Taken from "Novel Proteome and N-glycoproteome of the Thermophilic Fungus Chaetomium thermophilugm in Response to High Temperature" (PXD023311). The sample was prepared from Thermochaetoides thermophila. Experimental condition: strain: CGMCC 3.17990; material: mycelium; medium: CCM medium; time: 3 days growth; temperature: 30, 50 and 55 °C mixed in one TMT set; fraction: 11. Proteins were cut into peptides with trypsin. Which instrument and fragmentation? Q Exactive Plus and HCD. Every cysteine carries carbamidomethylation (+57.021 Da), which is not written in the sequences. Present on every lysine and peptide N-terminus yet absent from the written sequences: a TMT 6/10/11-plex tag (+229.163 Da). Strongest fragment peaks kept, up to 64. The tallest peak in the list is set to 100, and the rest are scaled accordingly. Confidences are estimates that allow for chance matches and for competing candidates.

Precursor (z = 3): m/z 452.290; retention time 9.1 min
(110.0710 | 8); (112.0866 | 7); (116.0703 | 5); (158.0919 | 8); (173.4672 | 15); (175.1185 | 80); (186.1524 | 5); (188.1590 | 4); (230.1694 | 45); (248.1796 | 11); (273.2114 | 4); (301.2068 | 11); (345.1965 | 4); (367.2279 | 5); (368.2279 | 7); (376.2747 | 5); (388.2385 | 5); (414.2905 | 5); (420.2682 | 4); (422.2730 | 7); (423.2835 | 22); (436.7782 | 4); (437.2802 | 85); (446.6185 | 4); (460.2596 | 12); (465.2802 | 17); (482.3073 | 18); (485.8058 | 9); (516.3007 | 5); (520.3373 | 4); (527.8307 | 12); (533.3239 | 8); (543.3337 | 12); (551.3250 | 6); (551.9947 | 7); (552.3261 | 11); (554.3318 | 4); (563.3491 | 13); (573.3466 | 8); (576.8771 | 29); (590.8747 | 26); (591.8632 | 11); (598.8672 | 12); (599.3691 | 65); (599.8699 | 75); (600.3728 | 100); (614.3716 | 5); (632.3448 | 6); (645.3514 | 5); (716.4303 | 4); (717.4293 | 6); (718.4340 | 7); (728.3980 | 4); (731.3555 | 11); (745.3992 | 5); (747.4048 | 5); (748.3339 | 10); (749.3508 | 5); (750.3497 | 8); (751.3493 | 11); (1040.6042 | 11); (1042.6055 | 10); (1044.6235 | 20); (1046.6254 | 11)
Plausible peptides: {"ASQKPPLR": "99%"}
Modifications: only the fixed ones
Explained intensity: 36%
Backbone bonds with an ion: 6 of 7
Source protein: Coatomer subunit beta (CTHT_0034860, G0S6G7)
Measured neutral mass: 1353.848 Da
Stretches of unproven order: P6-L7
Fragment assignments:
(110.0710 | 8) <unassigned>; (112.0866 | 7) <immonium R-NH3>; (116.0703 | 5) <unassigned>; (158.0919 | 8) <y1-NH3>; (173.4672 | 15) <unassigned>; (175.1185 | 80) <y1>; (186.1524 | 5) <unassigned>; (188.1590 | 4) <unassigned>; (230.1694 | 45) <cleaved tag>; (248.1796 | 11) <unassigned>; (273.2114 | 4) <a1>; (301.2068 | 11) <b1>; (345.1965 | 4) <unassigned>; (367.2279 | 5) <unassigned>; (368.2279 | 7) <y3-NH3>; (376.2747 | 5) <unassigned>; (388.2385 | 5) <b2>; (414.2905 | 5) <unassigned>; (420.2682 | 4) <unassigned>; (422.2730 | 7) <unassigned>; (423.2835 | 22) <unassigned>; (436.7782 | 4) <unassigned>; (437.2802 | 85) <b4++>; (446.6185 | 4) <p-NH3+++>; (460.2596 | 12) <unassigned>; (465.2802 | 17) <y4-NH3>; (482.3073 | 18) <y4>; (485.8058 | 9) <b5++>; (516.3007 | 5) <b3>; (520.3373 | 4) <unassigned>; (527.8307 | 12) <y7++>; (533.3239 | 8) <unassigned>; (543.3337 | 12) <unassigned>; (551.3250 | 6) <unassigned>; (551.9947 | 7) <unassigned>; (552.3261 | 11) <unassigned>; (554.3318 | 4) <unassigned>; (563.3491 | 13) <unassigned>; (573.3466 | 8) <unassigned>; (576.8771 | 29) <unassigned>; (590.8747 | 26) <b7++>; (591.8632 | 11) <unassigned>; (598.8672 | 12) <unassigned>; (599.3691 | 65) <unassigned>; (599.8699 | 75) <unassigned>; (600.3728 | 100) <unassigned>; (614.3716 | 5) <unassigned>; (632.3448 | 6) <unassigned>; (645.3514 | 5) <unassigned>; (716.4303 | 4) <unassigned>; (717.4293 | 6) <unassigned>; (718.4340 | 7) <unassigned>; (728.3980 | 4) <unassigned>; (731.3555 | 11) <unassigned>; (745.3992 | 5) <unassigned>; (747.4048 | 5) <unassigned>; (748.3339 | 10) <unassigned>; (749.3508 | 5) <unassigned>; (750.3497 | 8) <unassigned>; (751.3493 | 11) <unassigned>; (1040.6042 | 11) <unassigned>; (1042.6055 | 10) <unassigned>; (1044.6235 | 20) <unassigned>; (1046.6254 | 11) <unassigned>